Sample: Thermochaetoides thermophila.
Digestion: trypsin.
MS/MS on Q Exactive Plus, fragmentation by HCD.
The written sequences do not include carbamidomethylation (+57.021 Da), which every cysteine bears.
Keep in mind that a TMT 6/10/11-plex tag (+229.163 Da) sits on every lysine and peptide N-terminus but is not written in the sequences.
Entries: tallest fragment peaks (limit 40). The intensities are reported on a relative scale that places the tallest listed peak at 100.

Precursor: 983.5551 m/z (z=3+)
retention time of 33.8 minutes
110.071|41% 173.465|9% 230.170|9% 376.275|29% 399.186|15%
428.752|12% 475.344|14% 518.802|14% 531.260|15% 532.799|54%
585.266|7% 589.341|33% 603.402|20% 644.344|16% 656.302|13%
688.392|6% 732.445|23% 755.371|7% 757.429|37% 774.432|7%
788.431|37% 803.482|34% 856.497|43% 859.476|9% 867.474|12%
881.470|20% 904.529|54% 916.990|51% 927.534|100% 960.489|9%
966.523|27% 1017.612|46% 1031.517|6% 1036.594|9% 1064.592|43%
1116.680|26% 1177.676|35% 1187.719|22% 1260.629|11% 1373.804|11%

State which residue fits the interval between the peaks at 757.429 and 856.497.
The observed gap, 99.068, agrees with the residue mass of valine (V), 99.068.

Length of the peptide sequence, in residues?
The peptide has 23 residues.

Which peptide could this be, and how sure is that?
EGDLIVAHLPTAEWAVLTAEQVK
How sure: almost certain
Competing matches: none in contention

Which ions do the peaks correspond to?
| m/z | ion |
|---|---|
| 376.275 | y1 |
| 475.344 | y2 |
| 603.402 | y3 |
| 732.445 | y4 |
| 803.482 | y5 |
| 904.529 | y6 |
| 1017.612 | y7 |
| 1116.680 | y8 |
| 1187.719 | y9 |
| 1373.804 | y10 |
| 531.260 | b3 |
| 644.344 | b4 |
| 757.429 | b5 |
| 856.497 | b6 |
| 927.534 | b7 |
| 1064.592 | b8 |
| 532.799 | b8++ |
| 1177.676 | b9 |
| 589.341 | b9++ |
| 688.392 | b11++ |
| 788.431 | b13++ |
| 881.470 | b14++ |
| 916.990 | b15++ |
| 966.523 | b16++ |
| 1036.594 | a8 |
| 399.186 | internal PTAE |
| 585.266 | internal PTAEW |
| 656.302 | internal PTAEWA |
| 110.071 | H immonium |
| 230.170 | whole tag |